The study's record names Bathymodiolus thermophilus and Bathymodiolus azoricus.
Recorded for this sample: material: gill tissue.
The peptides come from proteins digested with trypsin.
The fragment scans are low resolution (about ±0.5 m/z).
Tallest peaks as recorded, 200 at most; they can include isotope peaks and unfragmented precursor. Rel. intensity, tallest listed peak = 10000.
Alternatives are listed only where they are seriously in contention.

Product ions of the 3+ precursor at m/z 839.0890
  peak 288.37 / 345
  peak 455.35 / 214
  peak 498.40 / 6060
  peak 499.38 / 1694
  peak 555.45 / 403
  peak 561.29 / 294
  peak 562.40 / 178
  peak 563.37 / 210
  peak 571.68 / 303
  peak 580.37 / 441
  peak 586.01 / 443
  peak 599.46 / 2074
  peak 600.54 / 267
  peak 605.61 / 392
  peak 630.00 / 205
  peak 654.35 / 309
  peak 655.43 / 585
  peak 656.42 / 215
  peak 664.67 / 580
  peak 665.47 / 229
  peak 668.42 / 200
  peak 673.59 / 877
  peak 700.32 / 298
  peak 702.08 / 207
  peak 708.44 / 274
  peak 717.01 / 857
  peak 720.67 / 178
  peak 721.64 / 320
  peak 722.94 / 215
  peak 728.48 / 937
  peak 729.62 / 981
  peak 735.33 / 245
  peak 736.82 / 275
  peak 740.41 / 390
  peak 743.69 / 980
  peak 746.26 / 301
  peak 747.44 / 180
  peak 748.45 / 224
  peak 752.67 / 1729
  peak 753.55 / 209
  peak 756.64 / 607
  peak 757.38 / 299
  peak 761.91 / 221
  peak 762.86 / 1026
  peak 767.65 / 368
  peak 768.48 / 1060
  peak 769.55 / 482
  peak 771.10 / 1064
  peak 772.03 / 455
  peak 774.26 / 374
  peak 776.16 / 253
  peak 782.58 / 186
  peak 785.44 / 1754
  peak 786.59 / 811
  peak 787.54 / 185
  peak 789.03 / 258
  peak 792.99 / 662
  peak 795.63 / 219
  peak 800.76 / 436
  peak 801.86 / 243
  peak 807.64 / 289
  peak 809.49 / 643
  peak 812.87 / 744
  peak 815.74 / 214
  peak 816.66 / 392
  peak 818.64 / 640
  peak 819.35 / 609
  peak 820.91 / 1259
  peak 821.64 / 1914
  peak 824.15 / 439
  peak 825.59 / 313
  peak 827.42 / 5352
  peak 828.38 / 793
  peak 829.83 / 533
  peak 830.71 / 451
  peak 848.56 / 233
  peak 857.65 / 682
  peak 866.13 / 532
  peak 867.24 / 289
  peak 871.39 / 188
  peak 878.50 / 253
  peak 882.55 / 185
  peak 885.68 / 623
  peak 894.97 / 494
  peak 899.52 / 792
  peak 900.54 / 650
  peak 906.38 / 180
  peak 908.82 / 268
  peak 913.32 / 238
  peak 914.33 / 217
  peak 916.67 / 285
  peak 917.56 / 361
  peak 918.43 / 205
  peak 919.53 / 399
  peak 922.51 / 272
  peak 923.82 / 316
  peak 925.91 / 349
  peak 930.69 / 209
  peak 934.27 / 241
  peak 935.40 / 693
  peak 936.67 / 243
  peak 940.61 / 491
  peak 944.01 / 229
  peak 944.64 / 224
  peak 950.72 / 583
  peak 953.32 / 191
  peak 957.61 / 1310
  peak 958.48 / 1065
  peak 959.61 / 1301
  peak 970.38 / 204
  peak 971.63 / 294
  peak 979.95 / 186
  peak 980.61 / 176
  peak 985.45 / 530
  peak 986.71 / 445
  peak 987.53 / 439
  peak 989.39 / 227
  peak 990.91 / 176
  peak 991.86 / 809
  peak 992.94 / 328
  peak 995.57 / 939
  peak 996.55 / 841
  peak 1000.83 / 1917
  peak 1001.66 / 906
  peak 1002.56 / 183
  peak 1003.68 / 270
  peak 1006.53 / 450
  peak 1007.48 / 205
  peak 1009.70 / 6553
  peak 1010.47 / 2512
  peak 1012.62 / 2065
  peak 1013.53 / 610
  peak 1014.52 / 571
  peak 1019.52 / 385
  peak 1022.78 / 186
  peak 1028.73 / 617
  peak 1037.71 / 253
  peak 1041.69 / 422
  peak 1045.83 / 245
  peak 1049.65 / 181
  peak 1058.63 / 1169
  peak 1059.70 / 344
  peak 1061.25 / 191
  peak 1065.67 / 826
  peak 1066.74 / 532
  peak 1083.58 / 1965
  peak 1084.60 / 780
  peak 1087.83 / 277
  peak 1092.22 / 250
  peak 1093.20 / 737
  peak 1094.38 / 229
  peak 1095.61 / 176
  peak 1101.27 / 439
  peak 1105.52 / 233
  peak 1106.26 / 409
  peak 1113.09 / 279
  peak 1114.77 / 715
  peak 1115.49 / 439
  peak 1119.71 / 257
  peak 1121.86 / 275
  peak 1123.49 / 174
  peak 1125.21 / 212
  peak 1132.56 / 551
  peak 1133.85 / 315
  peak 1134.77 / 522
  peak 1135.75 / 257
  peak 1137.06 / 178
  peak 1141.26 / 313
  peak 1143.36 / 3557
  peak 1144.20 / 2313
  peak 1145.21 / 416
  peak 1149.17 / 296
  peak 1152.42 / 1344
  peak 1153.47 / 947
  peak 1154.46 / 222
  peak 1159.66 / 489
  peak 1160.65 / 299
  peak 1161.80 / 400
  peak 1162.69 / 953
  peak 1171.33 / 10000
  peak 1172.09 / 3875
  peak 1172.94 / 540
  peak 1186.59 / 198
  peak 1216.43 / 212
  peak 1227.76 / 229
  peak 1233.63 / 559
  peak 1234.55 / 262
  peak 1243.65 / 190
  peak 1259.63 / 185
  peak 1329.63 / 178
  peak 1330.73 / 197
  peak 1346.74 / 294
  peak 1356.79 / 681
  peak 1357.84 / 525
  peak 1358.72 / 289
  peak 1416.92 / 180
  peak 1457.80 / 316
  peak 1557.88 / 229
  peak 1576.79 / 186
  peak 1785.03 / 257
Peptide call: VITEDNINLASGETTNDETPIIR (confidence 0.99)
PTMs: none; Theoretical neutral mass: 2514.2449 Da; Share of listed intensity explained: 43%; Precursor neutral mass: 2514.245 Da
Assignments: 288.37 (y2), 498.40 (y4), 499.38 (y4 isotope), 599.46 (y5), 600.54 (y5 isotope), 654.35 (b6-H2O), 673.59 (y12(2+)), 717.01 (y13(2+)), 728.48 (y6), 729.62 (b14(2+)), 752.67 (y14(2+)), 768.48 (b7-NH3), 769.55 (b7-NH3 isotope), 771.10 (b15-H2O(2+)), 785.44 (b7), 786.59 (b7 isotope), 899.52 (b8), 922.51 (y17(2+)), 957.61 (y8), 995.57 (b9-NH3), 1009.70 (b19(2+)), 1012.62 (b9), 1013.53 (b9 isotope), 1058.63 (y9), 1059.70 (y9 isotope), 1065.67 (b10-H2O), 1066.74 (b10-H2O isotope), 1083.58 (b10), 1084.60 (b10 isotope), 1143.36 (y21-H2O(2+)), 1152.42 (y21(2+)), 1159.66 (y10), 1160.65 (y10 isotope), 1171.33 (b22(2+)), 1227.76 (b12), 1356.79 (b13), 1357.84 (b13 isotope), 1457.80 (b14)